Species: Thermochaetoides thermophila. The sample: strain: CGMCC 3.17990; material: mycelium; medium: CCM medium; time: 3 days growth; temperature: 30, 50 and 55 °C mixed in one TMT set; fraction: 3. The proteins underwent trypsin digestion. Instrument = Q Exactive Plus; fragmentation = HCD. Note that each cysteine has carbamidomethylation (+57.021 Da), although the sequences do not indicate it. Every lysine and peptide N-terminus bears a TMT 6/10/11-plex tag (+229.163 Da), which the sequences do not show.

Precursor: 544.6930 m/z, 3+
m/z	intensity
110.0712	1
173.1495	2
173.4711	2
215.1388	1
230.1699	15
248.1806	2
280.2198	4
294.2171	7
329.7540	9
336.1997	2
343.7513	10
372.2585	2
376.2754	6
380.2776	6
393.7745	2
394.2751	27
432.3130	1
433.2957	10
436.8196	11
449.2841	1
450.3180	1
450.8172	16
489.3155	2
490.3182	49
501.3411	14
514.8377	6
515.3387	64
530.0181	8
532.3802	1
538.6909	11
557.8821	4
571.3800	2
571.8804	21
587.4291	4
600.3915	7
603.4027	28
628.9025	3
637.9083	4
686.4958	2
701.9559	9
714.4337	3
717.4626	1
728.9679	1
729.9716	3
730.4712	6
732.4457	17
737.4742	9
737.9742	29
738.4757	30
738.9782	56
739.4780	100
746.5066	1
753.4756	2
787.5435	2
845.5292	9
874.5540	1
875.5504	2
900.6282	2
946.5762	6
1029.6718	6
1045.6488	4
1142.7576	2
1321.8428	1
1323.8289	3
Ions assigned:
215.1388 → int. TL
230.1699 → tag ion
294.2171 → b1(2+)
343.7513 → b2(2+)
376.2754 → y1
394.2751 → b3(2+)
433.2957 → y2
450.8172 → b4(2+)
490.3182 → y3
515.3387 → b5(2+)
538.6909 → parent-H2O(3+)
571.8804 → b6(2+)
587.4291 → b1
600.3915 → b7(2+)
603.4027 → y4
628.9025 → b8(2+)
686.4958 → b2
714.4337 → y5-H2O
732.4457 → y5
787.5435 → b3
845.5292 → y6
900.6282 → b4
946.5762 → y7
1029.6718 → b5
1045.6488 → y8
1142.7576 → b6
ID: KVTLELGGK (very strong)
Formula: C66[13C]12H137N14[15N]3O19
Matched intensity: 49%
Backbone bonds with an ion: 8 of 8
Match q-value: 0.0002
Protein: aldehyde dehydrogenase (NAD(+)) (CTHT_0006570, G0RYG1)
Organism: Chaetomium thermophilum